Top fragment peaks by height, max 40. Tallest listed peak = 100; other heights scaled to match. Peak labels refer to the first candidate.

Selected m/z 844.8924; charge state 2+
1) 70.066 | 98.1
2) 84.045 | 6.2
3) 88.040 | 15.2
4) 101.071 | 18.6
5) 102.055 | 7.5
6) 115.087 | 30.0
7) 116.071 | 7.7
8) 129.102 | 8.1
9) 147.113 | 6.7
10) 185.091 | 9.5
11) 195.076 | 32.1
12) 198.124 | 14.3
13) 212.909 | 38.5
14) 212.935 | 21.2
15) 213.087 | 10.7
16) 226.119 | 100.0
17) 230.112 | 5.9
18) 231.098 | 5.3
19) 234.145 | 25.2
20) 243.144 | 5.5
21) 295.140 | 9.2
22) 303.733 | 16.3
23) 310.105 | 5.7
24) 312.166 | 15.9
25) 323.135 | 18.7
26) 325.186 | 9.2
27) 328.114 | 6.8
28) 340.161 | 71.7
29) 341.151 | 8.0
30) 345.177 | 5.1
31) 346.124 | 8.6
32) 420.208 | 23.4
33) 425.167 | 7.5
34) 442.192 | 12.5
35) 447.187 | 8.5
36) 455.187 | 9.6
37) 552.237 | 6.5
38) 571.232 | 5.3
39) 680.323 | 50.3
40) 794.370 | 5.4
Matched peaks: 147.113 y1; 234.145 y2; 420.208 y4; 680.323 y6; 794.370 y7; 231.098 b2; 346.124 b3; 571.232 b5; 129.102 y1-H2O; 345.177 y3-H2O; 213.087 b2-H2O; 328.114 b3-H2O; 425.167 b4-H2O; 102.055 a1; 325.186 NPI internal; 340.161 PQN internal; 442.192 TDPQ internal; 447.187 PYGE internal; 455.187 DPQN internal; 70.066 Imm-P; 84.045 Imm-E-H2O; 88.040 Imm-D; 101.071 Imm-Q
Proposed peptide: ETDPQNPINPYGESK
P(correct): 99%
Formula: C72H109N19O28
Theoretical neutral mass: 1687.7689 Da
Mass error: +0.8 ppm
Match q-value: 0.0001
Taxon: Fructobacillus tropaeoli
Neutral mass: 1687.770 Da

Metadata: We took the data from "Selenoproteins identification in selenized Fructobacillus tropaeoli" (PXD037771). The sample is from Fructobacillus tropaeoli. Sample conditions: strain: CRL 2034; material: cell-free extract; medium: MRSf; time: 24 h growth; extract: size-exclusion chromatography selenium peak fraction, trypsin digest. Proteolysis: trypsin. How were the spectra acquired? On Q Exactive HF, using HCD.